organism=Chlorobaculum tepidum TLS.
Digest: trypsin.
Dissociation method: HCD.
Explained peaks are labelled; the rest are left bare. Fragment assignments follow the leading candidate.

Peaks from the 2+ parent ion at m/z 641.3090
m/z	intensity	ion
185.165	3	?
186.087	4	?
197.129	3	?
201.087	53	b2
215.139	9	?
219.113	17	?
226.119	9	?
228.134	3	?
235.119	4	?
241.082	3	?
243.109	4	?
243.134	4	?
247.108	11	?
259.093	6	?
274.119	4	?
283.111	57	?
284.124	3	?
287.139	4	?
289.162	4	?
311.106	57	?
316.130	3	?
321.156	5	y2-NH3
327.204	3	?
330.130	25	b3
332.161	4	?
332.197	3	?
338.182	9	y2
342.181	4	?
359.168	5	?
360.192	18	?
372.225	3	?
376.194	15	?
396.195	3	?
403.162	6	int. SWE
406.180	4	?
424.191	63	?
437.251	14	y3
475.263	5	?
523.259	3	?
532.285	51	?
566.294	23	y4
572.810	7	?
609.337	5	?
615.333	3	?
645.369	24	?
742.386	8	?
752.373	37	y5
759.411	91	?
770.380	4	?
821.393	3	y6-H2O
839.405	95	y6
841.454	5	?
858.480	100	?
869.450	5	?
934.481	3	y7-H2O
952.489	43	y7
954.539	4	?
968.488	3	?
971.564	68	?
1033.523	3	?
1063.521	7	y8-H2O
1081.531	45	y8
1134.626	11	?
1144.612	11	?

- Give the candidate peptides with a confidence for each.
  #1 AEELSWEVYR: confident
Likely interfering peptide: M[Oxidation]YLVNLGVSGGR, charge 2, m/z 641.33; its peaks: 289.162 is y3, 311.106 is b2, 376.194 is y4, 424.191 is b3, 475.263 is y5, 523.259 is b4, 532.285 is y6, 645.369 is y7, 759.411 is y8, 858.480 is y9, 971.564 is y10, 1134.626 is y11